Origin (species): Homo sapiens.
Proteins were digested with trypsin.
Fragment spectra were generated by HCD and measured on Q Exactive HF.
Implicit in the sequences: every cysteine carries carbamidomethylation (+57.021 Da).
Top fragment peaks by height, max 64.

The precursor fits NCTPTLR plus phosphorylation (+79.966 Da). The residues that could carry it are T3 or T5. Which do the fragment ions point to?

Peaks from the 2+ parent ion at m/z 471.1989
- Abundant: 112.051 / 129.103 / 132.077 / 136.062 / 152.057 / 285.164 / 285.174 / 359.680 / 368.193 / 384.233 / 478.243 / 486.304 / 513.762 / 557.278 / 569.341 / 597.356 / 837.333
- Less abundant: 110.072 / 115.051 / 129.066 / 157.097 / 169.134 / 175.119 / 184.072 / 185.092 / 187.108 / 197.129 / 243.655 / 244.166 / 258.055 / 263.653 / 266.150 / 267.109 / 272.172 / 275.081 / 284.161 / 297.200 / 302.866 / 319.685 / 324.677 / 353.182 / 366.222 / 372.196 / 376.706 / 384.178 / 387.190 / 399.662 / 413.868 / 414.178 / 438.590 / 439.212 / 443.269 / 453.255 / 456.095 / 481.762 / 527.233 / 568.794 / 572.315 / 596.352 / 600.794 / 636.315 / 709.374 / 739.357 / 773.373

T3 is the modified position, so the peptide reads NCT[Phospho]PTLR. A fit to y4++ at 243.655, b3+ at 456.095 and y4+ at 486.304 is obtained with T3 and not with T5.

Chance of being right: 0.90
Fragment annotation: y4+ (486.304), y5-H3PO4+ (569.341), y5-H3PO4++ (285.174), y1+ (175.119), y6++ (414.178), b2+ (275.081), b2-NH3+ (258.055), b3+ (456.095), y4++ (243.655)